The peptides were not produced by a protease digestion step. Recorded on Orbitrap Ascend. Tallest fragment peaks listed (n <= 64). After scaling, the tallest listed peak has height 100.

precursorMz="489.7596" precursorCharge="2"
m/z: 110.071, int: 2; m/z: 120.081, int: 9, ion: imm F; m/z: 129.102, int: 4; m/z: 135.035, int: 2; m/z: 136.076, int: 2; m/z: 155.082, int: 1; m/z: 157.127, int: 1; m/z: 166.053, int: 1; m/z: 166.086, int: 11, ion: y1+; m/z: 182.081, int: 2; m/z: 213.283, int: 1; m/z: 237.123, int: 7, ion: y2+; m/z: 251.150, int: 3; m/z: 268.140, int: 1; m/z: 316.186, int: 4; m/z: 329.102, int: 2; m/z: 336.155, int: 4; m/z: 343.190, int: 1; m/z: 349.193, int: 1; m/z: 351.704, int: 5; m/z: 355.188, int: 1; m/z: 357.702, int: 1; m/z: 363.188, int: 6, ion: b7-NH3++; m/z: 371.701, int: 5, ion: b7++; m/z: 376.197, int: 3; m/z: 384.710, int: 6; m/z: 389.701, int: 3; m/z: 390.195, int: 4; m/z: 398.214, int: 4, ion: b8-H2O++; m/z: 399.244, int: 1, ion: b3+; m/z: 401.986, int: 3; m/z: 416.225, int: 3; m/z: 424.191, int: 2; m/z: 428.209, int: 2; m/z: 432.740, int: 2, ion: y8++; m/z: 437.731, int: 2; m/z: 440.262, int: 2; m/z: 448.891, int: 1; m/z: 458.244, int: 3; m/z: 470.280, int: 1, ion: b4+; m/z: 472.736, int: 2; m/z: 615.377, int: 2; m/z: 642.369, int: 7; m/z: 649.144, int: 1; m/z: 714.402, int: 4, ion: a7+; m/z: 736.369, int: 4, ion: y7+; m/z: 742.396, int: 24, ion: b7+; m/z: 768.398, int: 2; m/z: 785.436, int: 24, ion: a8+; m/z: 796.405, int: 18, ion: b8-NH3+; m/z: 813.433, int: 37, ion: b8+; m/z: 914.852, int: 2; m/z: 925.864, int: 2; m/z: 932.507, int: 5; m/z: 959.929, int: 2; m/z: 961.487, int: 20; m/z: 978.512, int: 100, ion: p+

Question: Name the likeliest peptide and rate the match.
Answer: NKRASGQAF - confident, 99%

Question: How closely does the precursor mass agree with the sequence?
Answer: With a calculated m/z of 489.7594, the error comes to +0.4 ppm.

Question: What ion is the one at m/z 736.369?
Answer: At m/z 736.369 the ion is y7+, which denotes the last 7 residues (RASGQAF), charge 1+.

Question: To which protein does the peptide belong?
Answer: Stathmin-2 (STMN2, Q93045), residues 46 to 54.

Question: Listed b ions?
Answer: b3, b4, b7 and b8.